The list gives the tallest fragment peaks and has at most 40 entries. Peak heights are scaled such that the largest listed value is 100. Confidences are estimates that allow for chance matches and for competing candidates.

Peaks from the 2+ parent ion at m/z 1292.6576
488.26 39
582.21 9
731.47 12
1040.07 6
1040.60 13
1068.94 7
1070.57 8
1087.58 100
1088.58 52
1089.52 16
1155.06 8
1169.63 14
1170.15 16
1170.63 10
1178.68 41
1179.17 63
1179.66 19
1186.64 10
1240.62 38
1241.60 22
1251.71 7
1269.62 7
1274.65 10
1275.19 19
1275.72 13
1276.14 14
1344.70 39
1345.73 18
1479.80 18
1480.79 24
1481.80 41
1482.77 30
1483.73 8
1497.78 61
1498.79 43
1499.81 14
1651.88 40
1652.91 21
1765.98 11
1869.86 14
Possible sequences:
* MPGYGTVNLGLHGTVPMQGSVPMLK 90%
Mods: none; Backbone bonds with an ion: 10 of 24; Order not fixed by the main ion series: M1-P2, G3-Y4, T6-L9, G10-L11, G13-T14, P16-Q18, G19-V21, P22-K25
Identified fragments:
y10	1087.58
b15	1497.78
y10 13C	1088.58
b15 13C	1498.79
y14	1481.80
y23^2	1178.68
y16	1651.88
y4	488.26
y13	1344.70
b12	1240.62
y14 13C	1482.77
b15-17	1480.79
b12 13C	1241.60
y16 13C	1652.91
y13 13C	1345.73
b15-18	1479.80
y11-17 or y23-18^2	1169.63
y7	731.47
y11	1186.64
y10-17	1070.57
y21^2	1068.94
y20^2	1040.07

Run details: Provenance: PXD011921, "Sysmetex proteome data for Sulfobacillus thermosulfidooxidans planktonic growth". Sample conditions: organism: Sulfobacillus thermosulfidooxidans; strain: DSM 9293; genome: GCF_900176145.1; material: planktonic cells. Proteins were cut into peptides with trypsin. The instrument was LTQ Orbitrap Elite. Fragment m/z values are accurate only to about 0.5.